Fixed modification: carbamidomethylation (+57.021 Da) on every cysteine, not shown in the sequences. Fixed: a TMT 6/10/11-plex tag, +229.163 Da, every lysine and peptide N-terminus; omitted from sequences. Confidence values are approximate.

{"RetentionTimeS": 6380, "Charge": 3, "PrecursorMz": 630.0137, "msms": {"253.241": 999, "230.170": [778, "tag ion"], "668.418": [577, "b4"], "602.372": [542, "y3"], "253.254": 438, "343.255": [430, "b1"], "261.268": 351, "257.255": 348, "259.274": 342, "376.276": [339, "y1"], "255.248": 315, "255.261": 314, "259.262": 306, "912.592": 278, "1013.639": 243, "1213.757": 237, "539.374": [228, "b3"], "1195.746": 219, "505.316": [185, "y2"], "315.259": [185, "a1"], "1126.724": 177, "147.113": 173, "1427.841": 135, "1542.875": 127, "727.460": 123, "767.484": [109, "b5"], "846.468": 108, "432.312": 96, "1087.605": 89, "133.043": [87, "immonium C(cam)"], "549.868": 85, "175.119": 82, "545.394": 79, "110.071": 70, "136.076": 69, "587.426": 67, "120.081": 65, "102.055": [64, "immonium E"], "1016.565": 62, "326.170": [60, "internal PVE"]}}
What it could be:
1. IPVEVTGSNCPEK, confident, 99%
PTMs: only the fixed ones
Formula: C76[13C]8H140N18[15N]2O26S
Theoretical neutral mass: 1887.0177 Da
Backbone bonds with an ion: 7 of 12
Precursor neutral mass: 1887.019 Da

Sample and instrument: This sample is of Mytilus galloprovincialis origin. Sample conditions: material: oocytes; multiplexed conditions: seawater control, DMSO 1.5 M, ethylene glycol 1.5 M, each cryoprotectant with flash freezing or monitored slow freezing; fraction: 4. Proteins were subjected to digestion with trypsin. What were the spectra measured on? LTQ Orbitrap Elite.